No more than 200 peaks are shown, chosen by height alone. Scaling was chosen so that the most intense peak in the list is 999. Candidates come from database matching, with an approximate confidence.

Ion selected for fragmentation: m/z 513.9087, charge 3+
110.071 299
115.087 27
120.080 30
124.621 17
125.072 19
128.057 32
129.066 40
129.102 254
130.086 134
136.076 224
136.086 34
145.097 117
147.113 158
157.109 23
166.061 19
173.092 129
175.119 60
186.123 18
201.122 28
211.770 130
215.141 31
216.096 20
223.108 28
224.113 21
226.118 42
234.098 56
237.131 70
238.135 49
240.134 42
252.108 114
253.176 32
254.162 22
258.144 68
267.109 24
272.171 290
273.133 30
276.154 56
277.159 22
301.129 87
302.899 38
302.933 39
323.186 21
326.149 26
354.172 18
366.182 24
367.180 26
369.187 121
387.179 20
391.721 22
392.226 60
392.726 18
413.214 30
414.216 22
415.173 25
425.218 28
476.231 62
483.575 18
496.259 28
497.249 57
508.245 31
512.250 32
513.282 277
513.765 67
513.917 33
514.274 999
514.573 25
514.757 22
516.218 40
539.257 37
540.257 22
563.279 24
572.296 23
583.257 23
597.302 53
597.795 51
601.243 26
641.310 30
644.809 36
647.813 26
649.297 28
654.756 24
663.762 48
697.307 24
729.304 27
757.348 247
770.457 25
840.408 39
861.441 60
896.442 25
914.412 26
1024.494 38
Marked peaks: imm H = 110.071, y1-H2O+ = 129.102, y1-NH3+ = 130.086, imm Y = 136.076, y1+ = 147.113, b3-H2O+ = 234.098, b3+ = 252.108, y2-H2O+ = 258.144, y2+ = 276.154, y2+ isotope = 277.159, y5++ = 323.186, b4+ = 415.173, b5+ = 516.218, y9++ = 563.279, b10++ = 583.257, y10++ = 644.809, b12++ = 697.307, y7+ = 861.441, y8+ = 1024.494
Possible peptides:
  GGHYTYSENRVEK (prob. 99%)
Matched intensity: 27%; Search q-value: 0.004; Species: Homo sapiens; Observed mass: 1538.704 Da; Order not shown by the fragments: G1-H3, S7-E8, N9-R10

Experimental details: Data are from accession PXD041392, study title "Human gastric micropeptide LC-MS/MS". Taxon: Homo sapiens. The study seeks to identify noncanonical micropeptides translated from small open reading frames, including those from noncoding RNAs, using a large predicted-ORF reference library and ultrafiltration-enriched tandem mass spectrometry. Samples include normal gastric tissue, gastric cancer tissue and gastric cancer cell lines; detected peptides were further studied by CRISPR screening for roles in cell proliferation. Peptides were generated by digestion with trypsin. The instrument was Orbitrap Fusion Lumos, and the fragmentation method was HCD.